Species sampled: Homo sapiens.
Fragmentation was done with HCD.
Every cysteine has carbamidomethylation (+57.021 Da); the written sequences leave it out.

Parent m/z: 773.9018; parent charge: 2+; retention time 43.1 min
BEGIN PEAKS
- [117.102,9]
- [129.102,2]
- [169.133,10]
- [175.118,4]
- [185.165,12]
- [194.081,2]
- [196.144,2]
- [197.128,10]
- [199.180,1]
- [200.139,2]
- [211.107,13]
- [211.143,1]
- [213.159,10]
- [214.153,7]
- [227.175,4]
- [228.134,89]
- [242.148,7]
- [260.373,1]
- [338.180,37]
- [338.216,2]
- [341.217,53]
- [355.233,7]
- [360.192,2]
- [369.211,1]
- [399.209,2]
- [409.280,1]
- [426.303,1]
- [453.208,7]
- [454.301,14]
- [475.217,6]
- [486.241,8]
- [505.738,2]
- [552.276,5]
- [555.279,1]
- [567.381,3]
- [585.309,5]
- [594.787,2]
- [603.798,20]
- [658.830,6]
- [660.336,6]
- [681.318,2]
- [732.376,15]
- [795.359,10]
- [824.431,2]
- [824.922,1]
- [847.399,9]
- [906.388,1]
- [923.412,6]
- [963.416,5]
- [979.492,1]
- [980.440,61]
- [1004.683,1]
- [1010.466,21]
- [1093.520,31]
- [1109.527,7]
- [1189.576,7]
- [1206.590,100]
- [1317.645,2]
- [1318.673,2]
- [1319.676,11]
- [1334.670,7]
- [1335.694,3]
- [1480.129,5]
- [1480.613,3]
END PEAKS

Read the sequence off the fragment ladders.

With a charge of 2+, the precursor at m/z 773.9018 amounts to 1545.789 Da as a neutral molecule.

Reading the y ions from the C-terminus, with water plus a proton (19.018) as the start:
y1 175.118: +156.100 = R
y3 399.209: +224.091 = a gap (could be H + S, in either order)
y4 486.241: +87.032 = S
y5 585.309: +99.068 = V
y6 732.376: +147.067 = F
y7 847.399: +115.023 = D
y8 1010.466: +163.067 = Y
y9 1109.527: +99.061 = V
y10 1206.590: +97.063 = P
y11 1319.676: +113.086 = L/I
MH+ - last y ion: 227.12 = a gap (could be A + R, or L/I + N, or Q + V, in either order)

With a proton (1.007) as the starting point, the b ladder from the N-terminus reads:
b2 228.134: +227.127 = a gap (could be A + R, or L/I + N, or Q + V, in either order)
b3 341.217: +113.083 = L/I

Result: (227.127 Da)LPVYDFVS(224.091 Da)R, incomplete where a mass is shown. Mass does not tell L from I, so L stands for either.

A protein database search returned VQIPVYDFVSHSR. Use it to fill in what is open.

Gap 227.127 -> VQ (227.127)
Gap 224.091 -> HS (224.091)
Its calculated mass is 1545.794 Da, and the precursor gives 1545.789.

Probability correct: 99%
Explained peaks:
169.133 → int. PV-CO
175.118 → y_1
197.128 → int. PV
200.139 → a_2
211.107 → b_2-NH3
211.143 → int. IP
214.153 → int. QI-CO
228.134 → b_2
242.148 → int. QI
341.217 → b_3
360.192 → int. PVY
399.209 → y_3
475.217 → int. PVYD
486.241 → y_4
505.738 → y_8 2+
585.309 → y_5
594.787 → y_10-H2O 2+
603.798 → y_10 2+
660.336 → y_11 2+
732.376 → y_6
847.399 → y_7
1010.466 → y_8
1109.527 → y_9
1206.590 → y_10
1319.676 → y_11